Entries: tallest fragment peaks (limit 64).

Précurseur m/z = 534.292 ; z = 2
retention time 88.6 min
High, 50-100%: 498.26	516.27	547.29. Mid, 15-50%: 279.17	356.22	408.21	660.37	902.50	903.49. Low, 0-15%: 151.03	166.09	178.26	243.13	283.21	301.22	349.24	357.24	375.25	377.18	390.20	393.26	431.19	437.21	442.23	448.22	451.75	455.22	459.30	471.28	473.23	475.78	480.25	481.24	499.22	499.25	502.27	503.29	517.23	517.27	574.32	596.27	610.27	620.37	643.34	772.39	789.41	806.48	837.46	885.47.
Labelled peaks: {"166.09": "y1 +F", "279.17": "y2 +L", "408.21": "y3 +E", "620.37": "y5 +VL", "377.18": "b3 +VYN", "448.22": "b4 +A", "547.29": "b5 +V", "660.37": "b6 +L", "789.41": "b7 +E", "902.50": "b8 +L", "390.20": "y3-H2O", "503.29": "y4-H2O", "431.19": "b4-NH3", "643.34": "b6-NH3", "772.39": "b7-NH3", "885.47": "b8-NH3", "356.22": "LEL internal"}
Hits:
- VYNAVLELF [0.99]
Formula: C52H78N10O14
Monoisotopic mass: 1066.5699 Da
Bonds covered: 6 of 8
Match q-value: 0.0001
Taxon: Homo sapiens

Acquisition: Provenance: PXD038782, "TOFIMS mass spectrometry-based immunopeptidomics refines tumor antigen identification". organism=Homo sapiens. The sample: extract: HLA ligand immunoaffinity purification; method: Orbitrap Fusion Lumos DDA. The peptides under study were measured in the absence of a protease digestion step. Fragmentation technique: CID.